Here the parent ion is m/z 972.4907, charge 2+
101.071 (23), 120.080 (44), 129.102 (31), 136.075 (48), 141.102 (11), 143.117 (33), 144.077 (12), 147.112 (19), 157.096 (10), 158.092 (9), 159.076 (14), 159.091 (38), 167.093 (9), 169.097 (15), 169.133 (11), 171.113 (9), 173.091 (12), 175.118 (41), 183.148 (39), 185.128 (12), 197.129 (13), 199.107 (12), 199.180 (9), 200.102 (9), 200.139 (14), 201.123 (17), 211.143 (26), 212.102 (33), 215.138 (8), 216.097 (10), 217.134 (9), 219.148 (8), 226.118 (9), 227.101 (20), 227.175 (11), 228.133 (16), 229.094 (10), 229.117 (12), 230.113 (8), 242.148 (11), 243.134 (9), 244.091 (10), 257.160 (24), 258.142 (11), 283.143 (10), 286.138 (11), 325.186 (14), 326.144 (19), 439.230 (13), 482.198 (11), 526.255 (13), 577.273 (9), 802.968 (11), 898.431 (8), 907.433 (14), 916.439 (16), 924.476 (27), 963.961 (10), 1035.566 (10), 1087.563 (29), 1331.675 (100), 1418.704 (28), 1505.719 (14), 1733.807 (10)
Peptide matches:
1. LPNNSSPFYSTMAFLVR, 0.90
Calculated mass: 1942.9611 Da | Precursor mass error: +2.9 ppm | Backbone bonds with an ion: 8 of 16 | Precursor neutral mass: 1942.967 Da | Stretches of unproven order: L1-P2, P7-F8, S10-V16
Fragment ions:
101.071 23 ?
120.080 44 imm. F
129.102 31 ?
136.075 48 imm. Y
141.102 11 ?
143.117 33 ?
144.077 12 ?
147.112 19 ?
157.096 10 ?
158.092 9 y1-NH3
159.076 14 ?
159.091 38 ?
167.093 9 ?
169.097 15 ?
169.133 11 ?
171.113 9 ?
173.091 12 ?
175.118 41 y1
183.148 39 a2
185.128 12 ?
197.129 13 ?
199.107 12 ?
199.180 9 ?
200.102 9 ?
200.139 14 ?
201.123 17 ?
211.143 26 b2
212.102 33 internal-PN
215.138 8 ?
216.097 10 ?
217.134 9 ?
219.148 8 ?
226.118 9 ?
227.101 20 ?
227.175 11 ?
228.133 16 ?
229.094 10 internal-NN
229.117 12 ?
230.113 8 ?
242.148 11 ?
243.134 9 ?
244.091 10 ?
257.160 24 y2-NH3
258.142 11 ?
283.143 10 ?
286.138 11 ?
325.186 14 b3
326.144 19 internal-PNN
439.230 13 b4
482.198 11 ?
526.255 13 b5
577.273 9 ?
802.968 11 ?
898.431 8 ?
907.433 14 y16-NH3²⁺
916.439 16 ?
924.476 27 y8
963.961 10 precursor-NH3²⁺
1035.566 10 ?
1087.563 29 y9
1331.675 100 y11
1418.704 28 y12
1505.719 14 y13
1733.807 10 y15

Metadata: Protease: trypsin. Instrument = Q Exactive HF; fragmentation = HCD.